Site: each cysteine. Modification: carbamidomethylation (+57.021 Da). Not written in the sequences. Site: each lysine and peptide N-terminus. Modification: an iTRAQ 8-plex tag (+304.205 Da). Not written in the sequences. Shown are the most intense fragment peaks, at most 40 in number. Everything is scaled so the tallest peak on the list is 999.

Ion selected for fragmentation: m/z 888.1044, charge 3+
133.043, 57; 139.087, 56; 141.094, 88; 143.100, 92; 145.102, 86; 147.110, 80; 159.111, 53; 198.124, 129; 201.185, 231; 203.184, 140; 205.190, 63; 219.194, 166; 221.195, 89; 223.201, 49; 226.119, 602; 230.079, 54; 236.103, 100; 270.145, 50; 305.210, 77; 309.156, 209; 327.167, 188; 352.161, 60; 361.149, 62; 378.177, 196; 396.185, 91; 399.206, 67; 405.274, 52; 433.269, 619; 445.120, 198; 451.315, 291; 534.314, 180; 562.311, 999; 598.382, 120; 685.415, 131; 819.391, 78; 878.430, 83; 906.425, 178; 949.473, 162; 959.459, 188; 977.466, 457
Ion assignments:
133.043  C(cam) immonium
198.124  int(PQ-CO)
226.119  int(PQ)
230.079  int(DN)
305.210  whole tag
309.156  int(PQT-H2O)
327.167  int(PQT)
405.274  a1
433.269  b1
451.315  y1
534.314  a2
562.311  b2
598.382  y2
685.415  y3
819.391  b4
878.430  a5
906.425  b5
949.473  a6
977.466  b6
First choice: QEPCSAPQTSVVDNCSFK (confidence 0.99)
Chemical formula: C98[13C]14H180N30[15N]2O38S2 | Protein match: U5 small nuclear ribonucleoprotein TSSC4 (Tssc4, Q5XIB1) | Residues the ladder does not order: P3-C4, P7-C15

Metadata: Organism(s): Rattus rattus. Recorded for this sample: material: INS-1E insulinoma cells; strain: INS-1E. Enzyme used for proteolysis: trypsin. Recorded with HCD fragmentation (instrument: LTQ Orbitrap Velos).